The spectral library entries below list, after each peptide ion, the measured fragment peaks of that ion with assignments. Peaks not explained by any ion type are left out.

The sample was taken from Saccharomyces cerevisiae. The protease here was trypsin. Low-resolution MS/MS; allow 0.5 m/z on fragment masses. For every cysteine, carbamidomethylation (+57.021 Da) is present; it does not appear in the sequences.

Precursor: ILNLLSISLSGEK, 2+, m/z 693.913
(199.23;27.0) "a2"; (341.26;88.8) "b3"; (426.35;38.1) "a4"; (437.31;11.2) "b4-NH3"; (454.34;65.9) "b4"; (455.35;10.3) "b4 M+1"; (515.31;8.5) "y5-H2O"; (533.28;6.3) "y5"
(539.43;17.9) "a5"; (550.40;6.4) "b5-NH3"; (567.42;12.2) "b5"; (620.36;38.3) "y6"; (621.37;16.2) "y6 M+1"; (637.41;11.0) "b6-NH3 or y12++"; (733.45;22.1) "y7"; (750.44;6.2) "b7-NH3"
(820.48;100.0) "y8"; (821.48;47.7) "y8 M+1"; (916.52;7.0) "y9-NH3"; (933.57;28.5) "y9"; (1143.70;7.5) "y11-NH3"
Conf.: high

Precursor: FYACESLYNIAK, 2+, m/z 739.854
(283.19;100.0) "a2"; (311.18;49.0) "b2"; (331.27;9.4) "y3"; (382.22;52.9) "b3"; (383.22;14.1) "b3 M+1"; (445.32;31.3) "y4"; (514.25;10.8) "a4"; (524.22;8.2) "b4-H2O"
(540.29;5.3) "y9-H2O++"; (542.24;10.3) "b4"; (549.31;25.5) "y9++"; (584.83;17.7) "y10++"; (608.38;44.7) "y5"; (609.38;13.0) "y5 M+1"; (666.35;17.8) "y11++"; (671.29;20.7) "b5"
(721.46;29.6) "y6"; (758.32;8.0) "b6"; (808.49;67.1) "y7"; (809.50;23.8) "y7 M+1"; (937.53;38.1) "y8"; (938.53;17.3) "y8 M+1"; (1097.57;25.4) "y9"; (1098.57;10.2) "y9 M+1"
(1168.61;36.7) "y10"; (1169.62;13.5) "y10 M+1"
Conf.: high

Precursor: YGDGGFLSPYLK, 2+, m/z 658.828
(221.13;22.3) "b2"; (336.16;19.7) "b3"; (423.30;12.5) "y3"; (434.26;7.9) "y7++"; (450.20;18.5) "b5"; (503.28;9.0) "y4-NH3"; (520.35;74.0) "y4"; (521.35;34.8) "y4 M+1"
(569.27;18.5) "a6"; (589.38;12.8) "y5-H2O"; (597.27;27.8) "b6"; (598.27;10.3) "b6 M+1"; (607.38;100.0) "y5"; (649.85;13.0) "p-H2O++"; (682.36;10.0) "a7"; (710.35;28.4) "b7"
(720.46;96.8) "y6"; (721.47;41.4) "y6 M+1"; (779.38;7.3) "b8-H2O"; (867.53;43.1) "y7"; (924.55;23.4) "y8"; (925.55;10.1) "y8 M+1"; (981.58;28.6) "y9"; (1096.60;18.9) "y10"
(1153.63;23.5) "y11"; (1154.63;13.4) "y11 M+1"
Conf.: high

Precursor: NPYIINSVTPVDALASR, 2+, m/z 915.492
(357.20;21.7) "b3-H2O"; (375.21;64.2) "b3"; (376.21;11.1) "b3 M+1"; (471.26;12.3) "b4-NH3"; (488.29;100.0) "b4"; (489.29;17.7) "b4 M+1"; (517.35;23.6) "y5"; (558.34;11.5) "y11++"
(573.31;16.4) "a5"; (584.36;10.6) "b5-NH3"; (601.37;54.5) "b5"; (715.42;31.1) "b6"; (784.42;11.7) "b7-H2O"; (802.44;12.5) "b7"; (828.49;55.6) "y8"; (829.49;34.7) "y8 M+1"
(883.51;34.9) "b8-H2O"; (906.52;11.5) "p-H2O++"; (929.54;38.3) "y9"; (930.54;29.2) "y9 M+1"; (1028.61;12.8) "y10"
Conf.: high